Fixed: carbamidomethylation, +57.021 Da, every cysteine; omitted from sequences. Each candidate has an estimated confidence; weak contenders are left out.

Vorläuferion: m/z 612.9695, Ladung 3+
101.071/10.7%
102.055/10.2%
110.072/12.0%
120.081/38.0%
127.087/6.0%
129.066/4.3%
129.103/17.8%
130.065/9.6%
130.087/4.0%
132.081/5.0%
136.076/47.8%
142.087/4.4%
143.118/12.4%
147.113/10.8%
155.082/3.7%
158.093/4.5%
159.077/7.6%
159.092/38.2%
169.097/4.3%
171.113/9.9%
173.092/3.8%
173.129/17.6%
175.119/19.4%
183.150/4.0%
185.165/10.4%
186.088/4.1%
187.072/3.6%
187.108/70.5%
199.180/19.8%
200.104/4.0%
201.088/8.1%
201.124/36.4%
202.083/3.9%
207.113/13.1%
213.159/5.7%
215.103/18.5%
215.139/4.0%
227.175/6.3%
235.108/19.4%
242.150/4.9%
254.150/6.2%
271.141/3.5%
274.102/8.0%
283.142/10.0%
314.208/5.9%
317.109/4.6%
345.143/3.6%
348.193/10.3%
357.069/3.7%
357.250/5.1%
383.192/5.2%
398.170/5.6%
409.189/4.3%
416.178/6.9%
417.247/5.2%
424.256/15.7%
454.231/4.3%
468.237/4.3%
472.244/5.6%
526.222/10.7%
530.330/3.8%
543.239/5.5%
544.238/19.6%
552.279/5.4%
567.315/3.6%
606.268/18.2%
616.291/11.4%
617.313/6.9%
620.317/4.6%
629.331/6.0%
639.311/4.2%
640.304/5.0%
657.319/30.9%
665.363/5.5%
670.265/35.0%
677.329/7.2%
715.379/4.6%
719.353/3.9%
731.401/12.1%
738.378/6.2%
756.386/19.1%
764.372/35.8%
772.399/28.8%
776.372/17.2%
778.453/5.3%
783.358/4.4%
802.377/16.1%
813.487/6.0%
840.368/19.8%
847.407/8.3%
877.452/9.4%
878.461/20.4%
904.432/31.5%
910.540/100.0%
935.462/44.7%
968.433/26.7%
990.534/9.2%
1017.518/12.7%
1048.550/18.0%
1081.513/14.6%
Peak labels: 175.12 is y1 +R | 409.19 is y3 +AM[Dioxidation] | 670.27 is y5 +NM[Oxidation] | 783.36 is y6 +I | 840.37 is y7 +G | 968.43 is y9 +GA | 1081.51 is y10 +I | 159.08 is b2 +TG | 274.10 is b3 +D | 345.14 is b4 +A | 416.18 is b5 +A | 544.24 is b6 +Q | 657.32 is b7 +I | 756.39 is b8 +V | 158.09 is y1-NH3 | 606.27 is y5-CH4SO | 719.35 is y6-CH4SO | 776.37 is y7-CH4SO | 847.41 is y8-CH4SO | 904.43 is y9-CH4SO | 1017.52 is y10-CH4SO | 398.17 is b5-H2O | 526.22 is b6-H2O | 639.31 is b7-H2O | 640.30 is b7-NH3 | 738.38 is b8-H2O | 629.33 is a7 | 101.07 is imm Q
Sequences that fit:
  TGDAAQIVIGAGINM[Oxidation]AM[Dioxidation]R | highly likely
Formula: C74H129N23O27S2
Monoisotopic mass: 1835.8870 Da
Backbone bonds with an ion: 13 of 17
From protein: Bifunctional ligase/repressor BirA (birA, P06709)
Protein positions: 195-212
Measured neutral mass: 1835.887 Da
Order taken from the database: T1-G2, G10-A11, N14-M15, A16-M17

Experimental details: The biological source of the sample is Trypanosoma brucei. Experimental condition: material: cells; time: bloodstream form. The digestion used trypsin. The experiment used Q Exactive as its mass spectrometer. Fragment m/z values are singly charged equivalents where a charge could be assigned, and as recorded otherwise.